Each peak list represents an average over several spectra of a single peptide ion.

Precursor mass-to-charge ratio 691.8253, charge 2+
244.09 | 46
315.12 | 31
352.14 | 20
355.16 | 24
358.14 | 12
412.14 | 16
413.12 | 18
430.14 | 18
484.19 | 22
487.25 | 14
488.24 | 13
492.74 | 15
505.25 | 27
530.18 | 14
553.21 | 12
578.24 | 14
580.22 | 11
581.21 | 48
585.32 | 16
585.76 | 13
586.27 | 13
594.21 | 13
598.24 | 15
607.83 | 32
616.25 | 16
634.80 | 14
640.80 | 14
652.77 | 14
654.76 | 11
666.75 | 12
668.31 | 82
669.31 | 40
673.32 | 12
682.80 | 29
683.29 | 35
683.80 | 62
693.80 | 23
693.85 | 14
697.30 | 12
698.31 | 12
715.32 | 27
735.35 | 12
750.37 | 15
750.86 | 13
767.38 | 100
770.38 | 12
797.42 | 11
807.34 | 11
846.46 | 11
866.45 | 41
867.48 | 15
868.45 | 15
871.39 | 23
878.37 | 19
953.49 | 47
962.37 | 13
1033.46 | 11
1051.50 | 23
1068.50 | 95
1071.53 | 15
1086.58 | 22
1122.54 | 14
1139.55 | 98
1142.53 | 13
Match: N[+0.9840]QADSVVYQTEK
Certainty: about even, 55%
Runners-up: NQ[+0.9840]ADSVVYQTEK, about even, 40%
Positional isomers that this scan does not fully resolve.
Ion assignments under the best match:
505.25: y4
668.31: y5
767.38: y6
866.45: y7
953.49: y8
1068.50: y9
1139.55: y10
244.09: b2
315.12: b3
430.14: b4
616.25: b6
715.32: b7
878.37: b8
487.25: y4-H2O
488.24: y4-NH3
750.37: y6-NH3
1051.50: y9-NH3
1122.54: y10-NH3
412.14: b4-H2O
413.12: b4-NH3
598.24: b6-H2O
697.30: b7-H2O
698.31: b7-NH3
682.80: parent-H2O^2+
683.29: parent-NH3^2+
669.31: y5 M+1

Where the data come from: Derived from Zea mays. Fragmentation technique: CID.